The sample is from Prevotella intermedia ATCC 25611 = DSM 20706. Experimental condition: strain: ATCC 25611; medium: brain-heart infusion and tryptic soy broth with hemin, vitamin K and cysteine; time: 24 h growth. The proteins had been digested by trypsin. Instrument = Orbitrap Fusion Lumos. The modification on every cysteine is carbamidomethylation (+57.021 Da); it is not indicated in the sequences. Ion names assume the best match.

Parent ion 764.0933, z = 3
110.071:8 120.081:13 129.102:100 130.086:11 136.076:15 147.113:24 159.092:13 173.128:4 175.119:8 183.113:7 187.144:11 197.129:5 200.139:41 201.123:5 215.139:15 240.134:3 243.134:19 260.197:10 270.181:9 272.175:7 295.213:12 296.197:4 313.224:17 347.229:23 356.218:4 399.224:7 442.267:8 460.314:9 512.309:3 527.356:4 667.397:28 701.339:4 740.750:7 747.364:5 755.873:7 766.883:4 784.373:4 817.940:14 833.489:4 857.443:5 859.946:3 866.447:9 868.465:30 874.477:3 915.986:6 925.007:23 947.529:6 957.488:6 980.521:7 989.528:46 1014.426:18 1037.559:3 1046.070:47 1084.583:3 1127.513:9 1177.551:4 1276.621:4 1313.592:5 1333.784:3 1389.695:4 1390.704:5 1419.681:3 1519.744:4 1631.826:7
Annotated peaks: 147.113 (y1 +K), 260.197 (y2 +I), 347.229 (y3 +S), 460.314 (y4 +I), 1333.784 (y12), 667.397 (y12 2+), 817.940 (y15 2+ +GED), 868.465 (y16 2+ +T), 925.007 (y17 2+ +I), 989.528 (y18 2+ +E), 1046.070 (y19 2+ +I), 200.139 (b2 +AK), 313.224 (b3 +I), 442.267 (b4 +E), 957.488 (b9), 1389.695 (b12 +FRE), 866.447 (b16 2+), 915.986 (b17 2+ +V), 129.102 (y1-H2O), 130.086 (y1-NH3), 859.946 (y16-NH3 2+), 980.521 (y18-H2O 2+), 1037.559 (y19-NH3 2+), 183.113 (b2-NH3), 295.213 (b3-H2O), 296.197 (b3-NH3), 857.443 (b16-H2O 2+), 173.128 (internal-IS-CO), 187.144 (internal-IT-CO), 197.129 (internal-IT-H2O), 201.123 (internal-IS), 215.139 (internal-IT), 243.134 (internal-IE), 356.218 (internal-IEI), 120.081 (F immonium), 1390.704 (b12 iso1)
Best candidate: AKIEITGEDFREGLTAVISIK (confidence 99%)
Precursor mass error: +0.0 ppm
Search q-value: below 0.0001
Protein's organism: Prevotella intermedia
Measured neutral mass: 2289.258 Da